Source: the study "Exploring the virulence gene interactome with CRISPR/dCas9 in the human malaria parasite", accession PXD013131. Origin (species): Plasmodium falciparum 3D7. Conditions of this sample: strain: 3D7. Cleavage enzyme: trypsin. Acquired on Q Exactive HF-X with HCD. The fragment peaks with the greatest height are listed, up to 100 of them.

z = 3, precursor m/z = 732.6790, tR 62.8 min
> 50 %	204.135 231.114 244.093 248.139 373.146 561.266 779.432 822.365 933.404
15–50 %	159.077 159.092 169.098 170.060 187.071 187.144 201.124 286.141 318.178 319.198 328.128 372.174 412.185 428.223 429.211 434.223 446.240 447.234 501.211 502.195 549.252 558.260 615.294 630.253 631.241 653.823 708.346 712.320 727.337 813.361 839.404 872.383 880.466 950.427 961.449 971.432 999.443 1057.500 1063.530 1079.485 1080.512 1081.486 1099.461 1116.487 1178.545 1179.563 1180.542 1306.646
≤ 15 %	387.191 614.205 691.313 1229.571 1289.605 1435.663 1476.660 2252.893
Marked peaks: y2 +GK (204.135) | y3 +N (318.178) | y4 +Q (446.240) | y5 +D (561.266) | y7 +NF (822.365) | y8 +Q (950.427) | y9 +I (1063.530) | y10 +D (1178.545) | y11 +K (1306.646) | y11^2 (653.823) | y12 +E (1435.663) | y14^2 +EL (839.404) | y4-H2O (428.223) | y4-NH3 (429.211) | y6-NH3 (691.313) | y8-NH3 (933.404) | y11-NH3 (1289.605) | b3-NH3 (373.146) | b4-H2O (501.211) | b4-NH3 (502.195) | b5-H2O (630.253) | b5-NH3 (631.241) | b7-H2O (872.383) | b9-NH3 (1116.487) | b9-H2O^2 (558.260) | b10-NH3 (1229.571) | b10-NH3^2 (615.294) | a2 (248.139) | int. NE (244.093) | int. EEL (372.174)
Candidate: QFNEELEKDIQNFDQNGK (secure, 99%)
Chemical formula: C94H142N26O35
Monoisotopic mass: 2195.0131 Da
Share of listed intensity explained: 49%